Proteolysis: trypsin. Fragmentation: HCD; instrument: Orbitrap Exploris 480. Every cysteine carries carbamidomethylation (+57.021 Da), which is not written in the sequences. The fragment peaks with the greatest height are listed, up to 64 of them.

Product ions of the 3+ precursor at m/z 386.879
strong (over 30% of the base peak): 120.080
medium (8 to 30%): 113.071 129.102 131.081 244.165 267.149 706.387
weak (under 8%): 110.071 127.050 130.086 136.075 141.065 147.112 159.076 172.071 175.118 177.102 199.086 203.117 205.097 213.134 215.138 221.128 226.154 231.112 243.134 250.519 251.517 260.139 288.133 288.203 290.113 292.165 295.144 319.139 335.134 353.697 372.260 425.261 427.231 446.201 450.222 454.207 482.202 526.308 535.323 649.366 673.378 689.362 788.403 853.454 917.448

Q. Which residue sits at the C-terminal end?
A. Arginine, symbol R.

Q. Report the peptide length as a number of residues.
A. The peptide has 9 residues.

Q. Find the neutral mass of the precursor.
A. 1157.615 Da, i.e. (m/z − 1.00728) × 3.

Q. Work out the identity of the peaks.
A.
ion	m/z
y1	175.118
y2	288.203
y3	425.261
y3²⁺	213.134
y4	526.308
y5	673.378
y6	788.403
y7	917.448
y7-H2O²⁺	450.222
imm. H	110.071
imm. F	120.080

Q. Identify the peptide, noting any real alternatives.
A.
  KLEDFTHLR, 99%
Probably co-isolated: GTFFGNYKPK, charge 3, m/z 386.87; its peaks: y1 147.112, b2 159.076, y2 244.165, y3 372.260, y4 535.323, y5 649.366, y6 706.387, y7 853.454